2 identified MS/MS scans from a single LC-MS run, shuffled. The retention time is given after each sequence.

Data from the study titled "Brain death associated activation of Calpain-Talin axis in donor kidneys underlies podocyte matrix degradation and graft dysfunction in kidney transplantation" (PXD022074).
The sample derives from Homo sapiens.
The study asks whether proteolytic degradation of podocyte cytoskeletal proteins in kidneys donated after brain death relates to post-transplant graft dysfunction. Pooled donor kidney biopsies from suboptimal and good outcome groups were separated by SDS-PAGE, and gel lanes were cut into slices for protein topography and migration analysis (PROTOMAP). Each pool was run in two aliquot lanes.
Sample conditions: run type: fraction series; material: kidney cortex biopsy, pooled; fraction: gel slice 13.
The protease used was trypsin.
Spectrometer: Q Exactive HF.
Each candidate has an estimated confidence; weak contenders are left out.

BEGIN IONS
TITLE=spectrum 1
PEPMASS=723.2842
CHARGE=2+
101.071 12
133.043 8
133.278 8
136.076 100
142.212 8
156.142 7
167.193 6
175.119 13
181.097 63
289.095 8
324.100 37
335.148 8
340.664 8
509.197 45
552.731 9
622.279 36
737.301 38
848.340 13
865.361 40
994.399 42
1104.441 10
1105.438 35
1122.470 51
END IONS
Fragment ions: 101.071: Q immonium, 133.043: C(cam) immonium, 136.076: Y immonium, 175.119: y1, 289.095: internal-C[Carbamidomethyl]Q, 324.100: b2, 335.148: y2, 509.197: y3, 552.731: y8-H2O++, 622.279: y4, 737.301: y5, 848.340: y6-NH3, 865.361: y6, 994.399: y7, 1104.441: y8-H2O, 1105.438: y8-NH3, 1122.470: y8
Candidate sequences:
1. YC[Carbamidomethyl]QEQDLC[Propionamide]C[Carbamidomethyl]R - 90%
Recorded at 29.7 min

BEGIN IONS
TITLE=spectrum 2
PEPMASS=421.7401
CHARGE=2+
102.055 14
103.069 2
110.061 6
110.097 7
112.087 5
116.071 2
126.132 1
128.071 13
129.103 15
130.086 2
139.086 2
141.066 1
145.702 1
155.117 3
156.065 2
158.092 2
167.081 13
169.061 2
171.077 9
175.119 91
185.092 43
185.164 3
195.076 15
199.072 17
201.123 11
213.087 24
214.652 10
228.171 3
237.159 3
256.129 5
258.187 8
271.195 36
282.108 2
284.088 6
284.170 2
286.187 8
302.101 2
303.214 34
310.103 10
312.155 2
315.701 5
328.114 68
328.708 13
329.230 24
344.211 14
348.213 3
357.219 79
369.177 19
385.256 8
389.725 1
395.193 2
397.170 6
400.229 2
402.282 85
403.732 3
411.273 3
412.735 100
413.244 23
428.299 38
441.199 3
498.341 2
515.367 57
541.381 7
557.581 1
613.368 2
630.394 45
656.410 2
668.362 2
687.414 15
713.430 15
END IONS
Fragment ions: 102.055: E immonium, 112.087: R-NH3 immonium, 128.071: a1, 156.065: b1, 158.092: y1-NH3, 175.119: y1, 185.092: a2, 195.076: b2-H2O, 213.087: b2, 228.171: internal-VK, 258.187: y4++, 286.187: y2-NH3, 303.214: y2, 310.103: b3-H2O, 315.701: y5++, 328.114: b3, 344.211: y6++, 385.256: y3-NH3, 402.282: y3, 412.735: p-H2O++, 441.199: b4, 498.341: y4-NH3, 515.367: y4, 613.368: y5-NH3, 630.394: y5, 668.362: b6, 687.414: y6
Candidate sequences:
1. [Delta:H(2)C(2)]-EGDIVKR - 85%
Recorded at 24.5 min